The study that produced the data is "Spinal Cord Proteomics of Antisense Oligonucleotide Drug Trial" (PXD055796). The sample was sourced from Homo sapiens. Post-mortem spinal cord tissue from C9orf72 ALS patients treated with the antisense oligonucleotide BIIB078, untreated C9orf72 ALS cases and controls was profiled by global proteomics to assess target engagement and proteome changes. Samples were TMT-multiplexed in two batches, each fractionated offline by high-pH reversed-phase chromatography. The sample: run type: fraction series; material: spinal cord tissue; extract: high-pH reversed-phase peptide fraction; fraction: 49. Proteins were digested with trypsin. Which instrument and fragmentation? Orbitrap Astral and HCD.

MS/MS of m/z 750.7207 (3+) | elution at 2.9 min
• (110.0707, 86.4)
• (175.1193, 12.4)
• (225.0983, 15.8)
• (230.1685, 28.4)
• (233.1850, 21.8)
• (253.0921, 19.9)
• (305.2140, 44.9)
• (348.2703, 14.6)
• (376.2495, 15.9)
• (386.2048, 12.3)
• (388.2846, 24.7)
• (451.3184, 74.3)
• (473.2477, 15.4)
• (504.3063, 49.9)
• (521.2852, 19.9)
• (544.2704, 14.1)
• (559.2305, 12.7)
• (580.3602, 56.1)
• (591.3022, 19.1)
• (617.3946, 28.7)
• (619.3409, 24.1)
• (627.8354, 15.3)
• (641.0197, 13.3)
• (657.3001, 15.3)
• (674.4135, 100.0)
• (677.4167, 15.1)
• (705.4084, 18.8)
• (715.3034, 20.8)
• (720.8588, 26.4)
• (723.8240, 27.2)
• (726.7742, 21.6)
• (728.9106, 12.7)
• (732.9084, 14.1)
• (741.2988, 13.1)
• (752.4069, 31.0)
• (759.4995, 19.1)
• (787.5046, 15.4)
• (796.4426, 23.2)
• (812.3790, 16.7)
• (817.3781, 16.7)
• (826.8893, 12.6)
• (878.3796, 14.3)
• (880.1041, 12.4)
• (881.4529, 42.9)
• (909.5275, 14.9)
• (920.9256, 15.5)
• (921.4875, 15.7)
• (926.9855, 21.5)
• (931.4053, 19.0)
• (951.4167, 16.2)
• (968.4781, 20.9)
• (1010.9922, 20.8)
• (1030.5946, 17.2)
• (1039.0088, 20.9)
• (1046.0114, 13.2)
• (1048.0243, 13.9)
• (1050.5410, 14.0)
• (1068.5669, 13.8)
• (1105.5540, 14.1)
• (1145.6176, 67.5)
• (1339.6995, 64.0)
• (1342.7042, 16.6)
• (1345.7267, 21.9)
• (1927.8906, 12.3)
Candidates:
* [TMTpro]-AQLGINEDHSEGDEK[TMTpro]	firm
Mods: a TMTpro tag on the N-terminus and a TMTpro tag on K15; Elemental formula: C82[13C]14H154N22[15N]4O35; Matched intensity: 51%; Bond coverage: 12 of 14; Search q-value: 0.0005; From protein: Cytospin-A (SPECC1L, Q69YQ0); Position in protein: 211-225; Observed mass: 2249.140 Da
Annotation: 451.3184 [y1]; 580.3602 [y2]; 752.4069 [y4]; 881.4529 [y5]; 968.4781 [y6]; 1105.5540 [y7]; 817.3781 [y12^2]; 376.2495 [b1]; 504.3063 [b2]; 617.3946 [b3]; 674.4135 [b4]; 787.5046 [b5]; 1030.5946 [b7]; 1145.6176 [b8]; 544.2704 [y7-18^2]; 723.8240 [y10-17^2]; 826.8893 [b13-18^2]; 759.4995 [a5]; 225.0983 [int(HS)]; 253.0921 [int(DH)]; 110.0707 [imm(H)]; 305.2140 [intact tag]